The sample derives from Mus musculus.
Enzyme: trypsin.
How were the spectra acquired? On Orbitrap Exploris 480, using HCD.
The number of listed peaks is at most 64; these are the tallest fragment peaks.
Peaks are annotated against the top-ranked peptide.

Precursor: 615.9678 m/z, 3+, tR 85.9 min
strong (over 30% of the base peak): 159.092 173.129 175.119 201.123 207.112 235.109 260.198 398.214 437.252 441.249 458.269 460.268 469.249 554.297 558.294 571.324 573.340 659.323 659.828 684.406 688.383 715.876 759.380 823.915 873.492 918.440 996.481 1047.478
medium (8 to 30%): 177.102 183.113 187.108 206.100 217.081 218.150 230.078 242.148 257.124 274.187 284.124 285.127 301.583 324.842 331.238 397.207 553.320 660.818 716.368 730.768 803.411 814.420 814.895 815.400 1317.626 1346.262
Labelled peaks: 159.092 imm W, 175.119 y1, 274.187 y2, 460.268 y3, 573.340 y4, 688.383 y5, 803.411 y6, 918.440 y7, 1047.478 y8
Best hit: EKEAVLEEDDDLWVR
Probability: 99%
Monoisotopic mass: 1844.8792 Da; Error: +1.3 ppm; Backbone bonds with an ion: 8 of 14; From protein: Syntaxin-binding protein 3 (Stxbp3, Q60770); Protein's organism: Mus musculus; Measured neutral mass: 1844.882 Da